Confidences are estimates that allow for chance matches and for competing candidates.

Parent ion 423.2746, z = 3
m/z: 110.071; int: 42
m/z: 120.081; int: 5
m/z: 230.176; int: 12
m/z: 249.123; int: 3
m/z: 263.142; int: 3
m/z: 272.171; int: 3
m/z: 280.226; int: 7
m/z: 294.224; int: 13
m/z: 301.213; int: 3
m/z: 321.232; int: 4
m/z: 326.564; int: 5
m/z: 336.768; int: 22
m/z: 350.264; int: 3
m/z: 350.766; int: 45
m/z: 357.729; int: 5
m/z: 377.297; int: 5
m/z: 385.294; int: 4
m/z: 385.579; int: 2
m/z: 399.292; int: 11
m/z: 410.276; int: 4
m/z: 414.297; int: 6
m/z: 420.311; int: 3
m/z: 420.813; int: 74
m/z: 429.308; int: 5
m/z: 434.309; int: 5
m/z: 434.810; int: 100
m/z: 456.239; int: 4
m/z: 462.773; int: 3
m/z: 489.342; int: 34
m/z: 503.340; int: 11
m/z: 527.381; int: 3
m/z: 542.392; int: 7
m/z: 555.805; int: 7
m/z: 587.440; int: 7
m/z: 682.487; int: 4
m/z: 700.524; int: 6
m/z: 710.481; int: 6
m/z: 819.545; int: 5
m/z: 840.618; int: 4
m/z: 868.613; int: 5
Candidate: (tmt)-K(tmt)IPAHMI
Probability correct: 0.80
Competing matches: none of these (prob. 0.20)
Observed mass: 1266.802 Da
Marked peaks: 263.14 [y2]; 587.44 [b1]; 294.22 [b1++]; 700.52 [b2]; 350.77 [b2++]; 399.29 [b3++]; 868.61 [b4]; 434.81 [b4++]; 503.34 [b5++]; 840.62 [a4]; 110.07 [imm(H)]

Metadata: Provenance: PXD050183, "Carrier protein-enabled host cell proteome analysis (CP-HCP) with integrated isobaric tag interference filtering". Sample organism: Escherichia coli. Conditions of this sample: strain: DH5-alpha; material: cell lysate digest; medium: LB broth. Digestion was done with trypsin. MS/MS on Orbitrap Fusion, fragmentation by HCD.